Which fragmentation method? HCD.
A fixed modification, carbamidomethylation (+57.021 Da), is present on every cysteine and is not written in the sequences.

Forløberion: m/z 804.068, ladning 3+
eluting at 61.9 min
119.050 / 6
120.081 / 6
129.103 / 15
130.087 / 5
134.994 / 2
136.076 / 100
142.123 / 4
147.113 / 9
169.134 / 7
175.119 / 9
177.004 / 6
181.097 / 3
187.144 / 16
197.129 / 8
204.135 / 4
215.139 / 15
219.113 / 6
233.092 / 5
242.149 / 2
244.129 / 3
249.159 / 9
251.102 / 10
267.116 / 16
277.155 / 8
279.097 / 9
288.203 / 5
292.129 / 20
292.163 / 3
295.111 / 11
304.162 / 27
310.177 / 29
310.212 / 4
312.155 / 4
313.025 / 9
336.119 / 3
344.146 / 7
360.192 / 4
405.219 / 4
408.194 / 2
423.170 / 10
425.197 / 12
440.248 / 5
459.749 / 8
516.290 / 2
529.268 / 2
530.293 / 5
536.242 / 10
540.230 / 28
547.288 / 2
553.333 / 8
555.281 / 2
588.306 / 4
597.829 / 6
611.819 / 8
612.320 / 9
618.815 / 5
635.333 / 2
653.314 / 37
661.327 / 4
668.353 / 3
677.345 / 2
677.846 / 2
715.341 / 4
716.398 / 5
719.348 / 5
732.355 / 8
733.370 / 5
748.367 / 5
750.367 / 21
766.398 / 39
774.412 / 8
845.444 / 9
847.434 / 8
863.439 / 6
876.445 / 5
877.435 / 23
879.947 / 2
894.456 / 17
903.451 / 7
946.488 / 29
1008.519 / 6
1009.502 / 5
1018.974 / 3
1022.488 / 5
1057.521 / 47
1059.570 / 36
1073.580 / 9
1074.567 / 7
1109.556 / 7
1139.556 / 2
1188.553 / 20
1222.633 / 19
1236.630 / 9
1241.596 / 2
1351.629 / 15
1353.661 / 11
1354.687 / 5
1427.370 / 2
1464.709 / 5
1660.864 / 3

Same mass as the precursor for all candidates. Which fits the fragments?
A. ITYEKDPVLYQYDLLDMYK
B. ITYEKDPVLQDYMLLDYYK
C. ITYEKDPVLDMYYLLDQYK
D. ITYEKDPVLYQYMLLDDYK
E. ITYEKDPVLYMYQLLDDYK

Candidate E: ITYEKDPVLYMYQLLDDYK.

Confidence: confident
What each peak is: y1-H2O (129.103); y1-NH3 (130.087); imm. Y (136.076); y1 (147.113); a2 (187.144); b2-H2O (197.129); b2 (215.139); QL internal (242.149); KD internal (244.129); LY-CO internal (249.159); DY-CO internal (251.102); YM-CO internal (267.116); LY internal (277.155); DY internal (279.097); YQ internal (292.129); y2-H2O (292.163); YM internal (295.111); y2 (310.177); PVL internal (310.212); DPV internal (312.155); LDD internal (344.146); b3-H2O (360.192); LYM internal (408.194); MYQ internal (423.170); KDPV internal (440.248); y8²⁺ (529.268); b9²⁺ (530.293); y4 (540.230); b10²⁺ (611.819); b10²⁺ 13C (612.320); b5 (635.333); y5 (653.314); b11²⁺ (677.345); b11²⁺ 13C (677.846); b6-H2O (732.355); b6 (750.367); y6 (766.398); y7-H2O (876.445); y7-NH3 (877.435); y7 (894.456); b8 (946.488); y8 (1057.521); b9 (1059.570); y9 (1188.553); b10 (1222.633); y10 (1351.629); b11 (1353.661); y11 (1464.709)